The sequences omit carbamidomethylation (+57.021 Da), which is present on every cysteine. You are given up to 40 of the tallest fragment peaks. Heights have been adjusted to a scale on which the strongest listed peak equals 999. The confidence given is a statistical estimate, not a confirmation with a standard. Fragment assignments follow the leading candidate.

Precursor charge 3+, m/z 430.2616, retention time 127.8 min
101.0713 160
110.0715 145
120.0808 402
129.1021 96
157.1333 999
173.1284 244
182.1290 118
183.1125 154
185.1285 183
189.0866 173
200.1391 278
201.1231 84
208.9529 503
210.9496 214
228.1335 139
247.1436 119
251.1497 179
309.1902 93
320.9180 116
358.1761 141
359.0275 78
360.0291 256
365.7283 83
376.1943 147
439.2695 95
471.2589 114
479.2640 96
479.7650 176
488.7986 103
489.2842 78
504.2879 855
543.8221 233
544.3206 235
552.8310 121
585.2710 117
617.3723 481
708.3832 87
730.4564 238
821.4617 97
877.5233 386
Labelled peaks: 504.2879 (y5), 617.3723 (y6), 309.1902 (y6^2), 730.4564 (y7), 365.7283 (y7^2), 877.5233 (y8), 439.2695 (y8^2), 488.7986 (y9^2), 552.8310 (y10^2), 185.1285 (b2), 129.1021 (y1-H2O), 543.8221 (y10-H2O^2), 544.3206 (y10-NH3^2), 157.1333 (a2), 200.1391 (QV-CO internal), 228.1335 (QV internal), 247.1436 (VF internal), 101.0713 (imm Q), 120.0808 (imm F)
Sequence: AIQVFLLGGSRK (0.99)
Chemical formula: C59H101N17O15
Calculated mass: 1287.7663 Da
Matched intensity: 61%
Cleavages seen: 6 of 11
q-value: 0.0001
Precursor neutral mass: 1287.763 Da

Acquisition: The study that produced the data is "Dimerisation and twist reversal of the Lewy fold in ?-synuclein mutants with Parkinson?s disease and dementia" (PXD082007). Source species: Homo sapiens. Sample details: material: brain; extract: sarkosyl-insoluble fraction; method: label-free LC-MS/MS, Q Exactive Plus. Protein digestion was performed with trypsin. Fragment ions were generated by HCD.